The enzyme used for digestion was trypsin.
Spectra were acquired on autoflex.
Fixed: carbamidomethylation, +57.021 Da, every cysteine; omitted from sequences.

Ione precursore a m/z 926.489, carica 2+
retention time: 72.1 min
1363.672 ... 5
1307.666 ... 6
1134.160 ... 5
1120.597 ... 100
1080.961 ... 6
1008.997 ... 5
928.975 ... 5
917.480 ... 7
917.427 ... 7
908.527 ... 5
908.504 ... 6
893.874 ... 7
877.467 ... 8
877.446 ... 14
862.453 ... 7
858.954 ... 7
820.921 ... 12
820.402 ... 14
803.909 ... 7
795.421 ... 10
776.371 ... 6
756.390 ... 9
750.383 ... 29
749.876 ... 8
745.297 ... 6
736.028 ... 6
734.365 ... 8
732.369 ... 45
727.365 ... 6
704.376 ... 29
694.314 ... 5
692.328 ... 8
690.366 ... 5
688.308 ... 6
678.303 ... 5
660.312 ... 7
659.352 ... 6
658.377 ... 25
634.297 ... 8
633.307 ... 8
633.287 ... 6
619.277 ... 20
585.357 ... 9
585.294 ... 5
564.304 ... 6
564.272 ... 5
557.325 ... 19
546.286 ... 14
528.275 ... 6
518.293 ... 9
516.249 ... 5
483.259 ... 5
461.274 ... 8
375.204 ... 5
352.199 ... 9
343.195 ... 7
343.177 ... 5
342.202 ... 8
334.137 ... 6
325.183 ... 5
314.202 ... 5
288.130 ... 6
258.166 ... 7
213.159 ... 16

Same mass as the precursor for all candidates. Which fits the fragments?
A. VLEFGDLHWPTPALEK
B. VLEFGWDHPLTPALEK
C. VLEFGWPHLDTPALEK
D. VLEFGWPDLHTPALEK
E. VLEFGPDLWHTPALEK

Which one? D, VLEFGWPDLHTPALEK.

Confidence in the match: near certain, 99%
Fragment ions: 557.325 y5, 658.377 y6, 795.421 y7, 908.527 y8, 1120.597 y10, 820.402 y14++, 213.159 b2, 342.202 b3, 546.286 b5, 732.369 b6, 528.275 b5-H2O, 314.202 a3, 518.293 a5, 704.376 a6, 917.480 prec-H2O++, 334.137 int(EFG), 352.199 int(LHT), 564.272 int(PDLHT)